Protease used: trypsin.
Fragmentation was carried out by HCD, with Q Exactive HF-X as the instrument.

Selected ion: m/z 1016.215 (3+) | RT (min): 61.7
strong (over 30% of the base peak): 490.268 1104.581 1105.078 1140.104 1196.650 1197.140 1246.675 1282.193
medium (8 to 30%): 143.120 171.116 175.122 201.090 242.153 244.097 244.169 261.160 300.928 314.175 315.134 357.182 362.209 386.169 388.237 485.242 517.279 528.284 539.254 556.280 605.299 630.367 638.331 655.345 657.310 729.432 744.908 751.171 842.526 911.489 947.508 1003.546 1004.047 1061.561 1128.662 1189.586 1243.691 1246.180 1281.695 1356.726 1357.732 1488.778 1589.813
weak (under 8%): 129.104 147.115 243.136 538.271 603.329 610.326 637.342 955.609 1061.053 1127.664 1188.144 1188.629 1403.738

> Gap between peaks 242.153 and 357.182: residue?
Delta = 115.029; match: aspartate (D) (residue mass 115.027).

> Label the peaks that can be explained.
y21^2+i (1105.08); y24^2+i (1246.68); y23^2 (1196.65); y22^2 (1140.10); y25^2+i (1282.19); y21^2 (1104.58); y5 (490.27); a2 (143.12); y24^2 (1246.18); b2 (171.12); b7 (655.35); internal ADQ (315.13); b6 (556.28); b5 (485.24); y6 (605.30); y12 (1189.59); y19^2+i (1004.05); y25^2 (1281.70); b3 (242.15); b4 (357.18); internal DGA (244.10); y19^2 (1003.55); a6 (528.28); y2 (261.16); y3 (362.21); b6-NH3 (539.25); b7-NH3 (638.33); y17^2 (911.49); b6-H2O (538.27); y1-H2O (129.10); y20^2 (1061.05); y1 (147.12); b7-H2O (637.34)

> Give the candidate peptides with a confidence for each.
GIADQAVLASDLAYTIVRPGTLTDDGATNK
Confidence: 99%
Likely interfering peptide: AEIETMNDGDILVLENVR (2+), giving y1 (175.12); b2 (201.09); b3 (314.18); y3 (388.24); y4 (517.28); y5 (630.37); y6 (729.43); y7 (842.53); y8 (955.61); y10 (1127.66); y12 (1356.73)